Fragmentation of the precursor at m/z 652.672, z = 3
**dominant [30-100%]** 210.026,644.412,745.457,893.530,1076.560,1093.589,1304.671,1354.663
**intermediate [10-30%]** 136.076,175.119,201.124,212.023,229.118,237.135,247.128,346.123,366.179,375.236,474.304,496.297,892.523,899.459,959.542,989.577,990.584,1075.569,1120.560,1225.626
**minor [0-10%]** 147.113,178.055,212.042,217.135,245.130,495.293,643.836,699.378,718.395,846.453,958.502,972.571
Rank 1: VHELKYEPTQEIIEDI
Match probability: 0.90
Modified residues: none
Formula: C88H138N20O30
Intensity explained: 17%
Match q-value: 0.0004
Protein: Myo-inositol transporter 1 (ITR1, P30605)
Residues: 569-584
Species: Saccharomyces cerevisiae
Residues whose order the peaks leave open: V1-H2, L4-E7, P8-Q10, I12-E14, D15-I16
Fragment ions:
| m/z | ion |
|---|---|
| 136.08 | imm Y |
| 229.12 | y2-H2O |
| 237.14 | b2 |
| 247.13 | y2 |
| 366.18 | b3 |
| 899.46 | b7 |
| 1225.63 | b10 |
| 1354.66 | b11 |

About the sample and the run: Organisms in this study: Chlamydomonas reinhardtii and Saccharomyces cerevisiae. Sample conditions: material: cell lysate; medium: full medium with 2% glucose; extract: GFP-Trap co-immunoprecipitation, on-bead tryptic digest. The protease used was trypsin. Run on Q Exactive HF. Fragment m/z values are singly charged equivalents where a charge could be assigned, and as recorded otherwise.